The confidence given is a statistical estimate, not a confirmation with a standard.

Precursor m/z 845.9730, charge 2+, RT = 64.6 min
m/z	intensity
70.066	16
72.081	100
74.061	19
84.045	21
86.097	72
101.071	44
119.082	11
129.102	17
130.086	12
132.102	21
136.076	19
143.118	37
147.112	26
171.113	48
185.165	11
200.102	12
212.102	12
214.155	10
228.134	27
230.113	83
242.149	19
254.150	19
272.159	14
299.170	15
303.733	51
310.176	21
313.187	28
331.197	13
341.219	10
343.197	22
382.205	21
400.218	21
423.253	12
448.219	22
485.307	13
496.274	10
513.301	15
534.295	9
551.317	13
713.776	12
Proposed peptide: GITQLVQEGTIQLYK
Match probability: 99%
Modifications: none
Elemental formula: C76H127N19O24
Matched intensity: 77%
Bonds covered: 7 of 14
Protein match: Peptide chain release factor 3 (prfC, A0A3F3HHJ4)
Location: 394-408
Neutral mass: 1689.931 Da
Residues whose order the peaks leave open: G1-I2, V6-I11, Q12-L13
Ion assignments:
70.066	16	?
72.081	100	immonium V
74.061	19	immonium T
84.045	21	immonium E-H2O
86.097	72	immonium L/I
101.071	44	immonium Q
119.082	11	?
129.102	17	y1-H2O
130.086	12	y1-NH3
132.102	21	?
136.076	19	immonium Y
143.118	37	a2
147.112	26	y1
171.113	48	b2
185.165	11	?
200.102	12	?
212.102	12	TQ-H2O internal
214.155	10	QL-CO internal
228.134	27	VQ internal
230.113	83	TQ internal
242.149	19	QL internal
254.150	19	b3-H2O
272.159	14	b3
299.170	15	?
303.733	51	?
310.176	21	y2
313.187	28	?
331.197	13	?
341.219	10	QLV internal
343.197	22	ITQ internal
382.205	21	b4-H2O
400.218	21	b4
423.253	12	?
448.219	22	?
485.307	13	a5
496.274	10	b5-NH3
513.301	15	b5
534.295	9	y4-NH3
551.317	13	y4
713.776	12	?

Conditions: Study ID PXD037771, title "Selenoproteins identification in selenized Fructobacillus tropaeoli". In terms of species, the sample is from Fructobacillus tropaeoli. Enzyme used for proteolysis: trypsin. Acquisition details: instrument Q Exactive HF, fragmentation HCD.